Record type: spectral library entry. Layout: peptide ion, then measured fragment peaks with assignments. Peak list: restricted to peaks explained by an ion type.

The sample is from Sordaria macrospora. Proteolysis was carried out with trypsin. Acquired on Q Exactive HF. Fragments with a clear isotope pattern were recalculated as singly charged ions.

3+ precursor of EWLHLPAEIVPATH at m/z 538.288
mz:156.077, RelativeIntensity:59, ann:y1
mz:213.111, RelativeIntensity:23, ann:y4++
mz:239.115, RelativeIntensity:17, ann:y2-H2O
mz:257.125, RelativeIntensity:39, ann:y2
mz:270.147, RelativeIntensity:14, ann:int PAT
mz:328.162, RelativeIntensity:14, ann:y3
mz:407.203, RelativeIntensity:18, ann:y4-H2O
mz:425.215, RelativeIntensity:100, ann:y4
mz:524.284, RelativeIntensity:16, ann:y5
mz:548.263, RelativeIntensity:35, ann:b4-H2O
mz:566.273, RelativeIntensity:21, ann:b4
mz:661.347, RelativeIntensity:49, ann:b5-H2O
mz:679.359, RelativeIntensity:44, ann:b5
mz:958.479, RelativeIntensity:18, ann:b8-H2O
mz:976.491, RelativeIntensity:28, ann:b8
Estimated confidence: 99%

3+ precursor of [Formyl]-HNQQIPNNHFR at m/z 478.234
mz:110.072, RelativeIntensity:22, ann:imm H
mz:120.081, RelativeIntensity:6, ann:imm F
mz:158.093, RelativeIntensity:6, ann:y1-NH3
mz:166.062, RelativeIntensity:12, ann:b1
mz:175.119, RelativeIntensity:22, ann:y1
mz:252.111, RelativeIntensity:6, ann:a2
mz:280.103, RelativeIntensity:11, ann:b2
mz:322.188, RelativeIntensity:10, ann:y2
mz:390.151, RelativeIntensity:6, ann:b3-H2O
mz:408.164, RelativeIntensity:18, ann:b3
mz:459.250, RelativeIntensity:6, ann:y3
mz:508.229, RelativeIntensity:7, ann:a4
mz:518.207, RelativeIntensity:21, ann:b4-H2O
mz:536.221, RelativeIntensity:33, ann:b4
mz:573.291, RelativeIntensity:10, ann:y4
mz:687.330, RelativeIntensity:17, ann:y5
mz:767.359, RelativeIntensity:28, ann:y6-NH3
mz:784.387, RelativeIntensity:100, ann:y6
Estimated confidence: 90%

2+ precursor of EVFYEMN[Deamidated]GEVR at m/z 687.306
mz:120.081, RelativeIntensity:95, ann:imm F
mz:136.076, RelativeIntensity:61, ann:imm Y
mz:175.119, RelativeIntensity:27, ann:y1
mz:201.124, RelativeIntensity:100, ann:a2
mz:211.108, RelativeIntensity:13, ann:b2-H2O
mz:229.118, RelativeIntensity:63, ann:b2
mz:274.188, RelativeIntensity:32, ann:y2
mz:283.145, RelativeIntensity:46, ann:int FY-CO
mz:293.113, RelativeIntensity:21, ann:int YE
mz:311.138, RelativeIntensity:18, ann:int FY
mz:358.177, RelativeIntensity:19, ann:b3-H2O
mz:376.188, RelativeIntensity:18, ann:b3
mz:460.252, RelativeIntensity:53, ann:y4
mz:575.280, RelativeIntensity:48, ann:y5
mz:706.320, RelativeIntensity:68, ann:y6
mz:835.364, RelativeIntensity:72, ann:y7
mz:998.429, RelativeIntensity:57, ann:y8
mz:1145.497, RelativeIntensity:51, ann:y9
Estimated confidence: 98%